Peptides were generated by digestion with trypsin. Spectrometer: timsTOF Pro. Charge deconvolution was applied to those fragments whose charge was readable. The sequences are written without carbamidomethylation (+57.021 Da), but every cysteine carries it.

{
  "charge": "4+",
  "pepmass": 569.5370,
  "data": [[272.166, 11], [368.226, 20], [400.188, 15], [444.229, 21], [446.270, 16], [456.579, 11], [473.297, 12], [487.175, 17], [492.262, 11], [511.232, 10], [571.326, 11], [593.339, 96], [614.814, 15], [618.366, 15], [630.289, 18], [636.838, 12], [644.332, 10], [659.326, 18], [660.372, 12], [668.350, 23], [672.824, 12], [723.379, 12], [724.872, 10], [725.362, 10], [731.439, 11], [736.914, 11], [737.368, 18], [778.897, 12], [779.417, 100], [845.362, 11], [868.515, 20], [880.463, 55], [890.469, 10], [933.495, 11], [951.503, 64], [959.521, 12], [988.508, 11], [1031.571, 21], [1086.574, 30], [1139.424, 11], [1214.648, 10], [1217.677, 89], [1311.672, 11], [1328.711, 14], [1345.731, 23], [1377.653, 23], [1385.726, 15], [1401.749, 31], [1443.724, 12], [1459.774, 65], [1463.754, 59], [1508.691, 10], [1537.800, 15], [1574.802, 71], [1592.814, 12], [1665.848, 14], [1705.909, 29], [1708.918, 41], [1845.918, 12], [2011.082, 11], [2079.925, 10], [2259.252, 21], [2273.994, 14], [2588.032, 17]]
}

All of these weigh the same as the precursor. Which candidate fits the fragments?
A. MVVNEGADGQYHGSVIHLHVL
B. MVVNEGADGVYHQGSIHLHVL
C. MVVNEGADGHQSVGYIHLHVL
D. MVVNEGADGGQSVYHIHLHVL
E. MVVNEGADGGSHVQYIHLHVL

Select D (MVVNEGADGGQSVYHIHLHVL). b and y ions that find a matching peak: 6 for A, 6 for B, 6 for C, 10 for D and 7 for E.

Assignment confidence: 0.99
Annotated peaks: y3 at 368.226 | y5 at 618.366 | y7 at 868.515 | y8 at 1031.571 | y10 at 1217.677 | y11 at 1345.731 | y13 at 1459.774 | y14 at 1574.802 | b4 at 444.229 | b6 at 630.289 | y11-NH3 at 1328.711 | y12-NH3 at 1385.726 | y14-H2O 2+ at 778.897